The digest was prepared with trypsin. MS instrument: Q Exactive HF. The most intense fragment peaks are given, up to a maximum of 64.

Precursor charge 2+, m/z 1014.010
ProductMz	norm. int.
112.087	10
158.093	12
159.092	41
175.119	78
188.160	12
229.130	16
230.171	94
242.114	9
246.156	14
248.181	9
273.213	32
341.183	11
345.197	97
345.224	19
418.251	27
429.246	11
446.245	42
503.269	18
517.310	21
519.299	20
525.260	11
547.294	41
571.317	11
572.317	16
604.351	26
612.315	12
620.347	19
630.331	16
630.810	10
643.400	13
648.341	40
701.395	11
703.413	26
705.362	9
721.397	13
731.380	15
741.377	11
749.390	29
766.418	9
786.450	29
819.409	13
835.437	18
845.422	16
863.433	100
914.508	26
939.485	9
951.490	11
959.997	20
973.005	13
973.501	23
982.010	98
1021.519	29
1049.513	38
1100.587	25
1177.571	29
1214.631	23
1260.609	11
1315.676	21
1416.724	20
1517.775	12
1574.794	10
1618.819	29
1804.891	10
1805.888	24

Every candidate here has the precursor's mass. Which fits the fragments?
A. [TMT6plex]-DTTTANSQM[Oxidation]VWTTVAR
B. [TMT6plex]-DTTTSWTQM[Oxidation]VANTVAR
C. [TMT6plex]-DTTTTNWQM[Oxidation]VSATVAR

C, sequence [TMT6plex]-DTTTTNWQM[Oxidation]VSATVAR. Matching b and y ions: 7 for A, 8 for B and 13 for C.

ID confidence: 0.99
Labelled peaks:
m/z 112.09: imm. R-17
m/z 158.09: y1-17
m/z 159.09: imm. W
m/z 175.12: y1
m/z 229.13: y2-17
m/z 230.17: cleaved tag
m/z 246.16: y2
m/z 345.20: b1
m/z 345.22: y3
m/z 418.25: a2
m/z 429.25: y4-17
m/z 446.25: b2
m/z 517.31: y5
m/z 519.30: a3
m/z 547.29: b3
m/z 620.35: a4
m/z 630.33: b4-18
m/z 630.81: y11-18^2+
m/z 648.34: b4
m/z 703.41: y7
m/z 721.40: a5
m/z 731.38: b5-18
m/z 749.39: b5
m/z 786.45: y8-64
m/z 835.44: a6
m/z 845.42: b6-18
m/z 863.43: b6
m/z 914.51: y9-64
m/z 982.01: prec-64^2+
m/z 1021.52: a7
m/z 1049.51: b7
m/z 1100.59: y10-64
m/z 1177.57: b8
m/z 1214.63: y11-64
m/z 1260.61: y11-18
m/z 1315.68: y12-64
m/z 1416.72: y13-64
m/z 1517.78: y14-64
m/z 1618.82: y15-64